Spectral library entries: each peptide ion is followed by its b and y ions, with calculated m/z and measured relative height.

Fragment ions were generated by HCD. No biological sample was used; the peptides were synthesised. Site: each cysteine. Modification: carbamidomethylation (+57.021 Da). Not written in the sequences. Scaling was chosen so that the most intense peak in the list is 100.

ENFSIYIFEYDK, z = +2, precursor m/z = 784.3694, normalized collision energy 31
977.46 : 100 y7
701.31 : 61 y5
1177.58 : 56 y9
244.09 : 48 b2
425.20 : 37 y3
814.40 : 34 y6
1090.55 : 25 y8
554.25 : 25 y4
1324.65 : 16 y10
262.14 : 15 y2
147.11 : 15 y1
391.16 : 14 b3
478.19 : 5 b4

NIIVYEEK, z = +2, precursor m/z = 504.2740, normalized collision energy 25
780.41 : 100 y6
228.13 : 37 b2
667.33 : 37 y5
568.26 : 17 y4
341.22 : 12 b3
276.16 : 5 y2
405.20 : 4 y3
147.11 : 2 y1
390.71 : 2 y6++
732.39 : 1 b6
893.50 : 1 y7
447.25 : 1 y7++
334.17 : 1 y5++

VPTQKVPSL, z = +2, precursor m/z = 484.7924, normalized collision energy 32
435.26 : 100 y8++
316.19 : 41 y3
554.33 : 34 b5
772.46 : 16 y7
653.40 : 12 b6
671.41 : 10 y6
197.13 : 10 b2
543.35 : 7 y5
219.13 : 7 y2
415.26 : 6 y4
132.10 : 6 y1
298.18 : 4 b3
869.51 : 4 y8
386.73 : 2 y7++
419.25 : 2 b8++
837.48 : 1 b8
375.73 : 1 b7++
277.67 : 1 b5++
336.21 : 1 y6++
327.20 : 1 b6++

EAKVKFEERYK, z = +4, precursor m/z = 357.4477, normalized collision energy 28
436.22 : 100 y6++
595.32 : 38 y4
724.36 : 37 y5
427.56 : 34 b10+++
362.68 : 25 y5++
500.27 : 23 y7++
298.16 : 17 y4++
871.43 : 16 y6
549.80 : 15 y8++
433.25 : 12 y10+++
366.87 : 10 y8+++
291.15 : 9 y6+++
147.11 : 9 y1
466.28 : 8 y3
409.57 : 6 y9+++
310.18 : 5 y2
333.85 : 4 y7+++
233.64 : 4 y3++
373.20 : 4 b9+++
613.85 : 3 y9++
649.37 : 2 y10++
559.30 : 2 b9++
352.21 : 1 b6++
999.53 : 1 y7
481.25 : 1 b8++
201.09 : 1 b2

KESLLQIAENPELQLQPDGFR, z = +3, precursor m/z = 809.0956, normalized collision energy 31
591.29 : 100 y5
379.21 : 56 y3
832.43 : 46 y7
719.35 : 36 y6
960.49 : 32 y8
1126.61 : 29 b10
1073.57 : 26 y9
812.49 : 24 b7
175.12 : 17 y1
699.40 : 17 b6
494.24 : 14 y4
1012.57 : 13 b9
571.34 : 11 b5
883.52 : 11 b8
1299.67 : 11 y11
1352.71 : 10 b12
1202.62 : 7 y10
650.34 : 7 y11++
676.86 : 6 b12++
458.26 : 5 b4
797.43 : 4 b14++
442.27 : 4 b8++
612.34 : 4 b11++
296.15 : 4 y5++
563.81 : 4 b10++
258.14 : 3 b2
707.36 : 3 y12++
1542.75 : 2 y13
322.19 : 2 y2
1465.79 : 2 b13
345.18 : 2 b3
286.18 : 2 b5++

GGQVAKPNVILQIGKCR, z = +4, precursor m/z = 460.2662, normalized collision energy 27
649.37 : 100 y11++
532.65 : 82 y14+++
499.63 : 50 y13+++
437.75 : 31 y7++
243.11 : 22 b3
520.27 : 22 y4
494.29 : 21 y8++
475.95 : 19 y12+++
115.05 : 17 b2
633.35 : 15 y5
433.25 : 14 y11+++
761.41 : 8 y6
874.49 : 7 y7
713.42 : 7 y12++
748.94 : 6 y13++
600.85 : 6 y10++
575.34 : 5 y15+++
543.83 : 5 y9++
342.18 : 5 b4
175.12 : 4 y1
381.21 : 4 y6++
317.18 : 4 y5++
260.64 : 3 y4++
987.58 : 3 y8
463.24 : 3 y3
335.15 : 2 y2
752.40 : 2 b8
426.24 : 2 b9++
594.35 : 1 y16+++
413.21 : 1 b5
555.32 : 1 b16+++
329.86 : 1 y8+++
541.31 : 1 b6